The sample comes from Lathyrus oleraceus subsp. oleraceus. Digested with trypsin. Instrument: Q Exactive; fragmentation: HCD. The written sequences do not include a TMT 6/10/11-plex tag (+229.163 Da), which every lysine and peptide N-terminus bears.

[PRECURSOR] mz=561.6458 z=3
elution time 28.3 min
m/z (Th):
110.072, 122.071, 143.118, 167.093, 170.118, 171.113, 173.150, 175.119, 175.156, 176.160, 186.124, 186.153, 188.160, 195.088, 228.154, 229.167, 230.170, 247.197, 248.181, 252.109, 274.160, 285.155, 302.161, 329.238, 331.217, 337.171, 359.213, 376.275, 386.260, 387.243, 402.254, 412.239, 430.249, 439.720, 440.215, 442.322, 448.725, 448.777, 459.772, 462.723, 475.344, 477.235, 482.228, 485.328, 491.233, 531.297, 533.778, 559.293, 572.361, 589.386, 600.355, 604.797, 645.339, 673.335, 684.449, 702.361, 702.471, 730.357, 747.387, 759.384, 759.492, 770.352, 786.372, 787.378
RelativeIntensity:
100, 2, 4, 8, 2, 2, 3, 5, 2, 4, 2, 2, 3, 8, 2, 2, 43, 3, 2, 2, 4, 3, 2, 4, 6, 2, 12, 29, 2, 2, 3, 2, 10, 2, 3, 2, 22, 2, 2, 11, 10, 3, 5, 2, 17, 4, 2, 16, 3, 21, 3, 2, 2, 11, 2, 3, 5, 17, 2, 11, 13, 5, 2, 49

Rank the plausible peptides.
  EAENGGHGINVK - 0.99

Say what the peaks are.
376.28 y1, 475.34 y2, 589.39 y3, 702.47 y4, 759.49 y5, 448.78 y6++, 359.21 b1, 430.25 b2, 559.29 b3, 673.34 b4, 730.36 b5, 787.38 b6, 462.72 b7++, 491.23 b8++, 604.80 b10++, 572.36 y3-NH3, 412.24 b2-H2O, 770.35 b6-NH3, 482.23 b8-H2O++, 331.22 a1, 402.25 a2, 531.30 a3, 645.34 a4, 702.36 a5, 759.38 a6, 143.12 internal GI-CO, 167.09 internal GH-CO, 171.11 internal GI, 195.09 internal GH, 252.11 internal GGH, 285.16 internal GIN, 110.07 H immonium, 230.17 cleaved tag

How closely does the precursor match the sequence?
Calculated m/z 561.6457 implies an error of +0.1 ppm.

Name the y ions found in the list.
y1, y2, y3, y4, y5 and y6.

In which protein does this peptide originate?
Uncharacterized protein (KIW84_032973, A0A9D4XWD7, Pisum sativum), residues 216 to 227.

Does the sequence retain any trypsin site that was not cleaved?
The peptide contains none.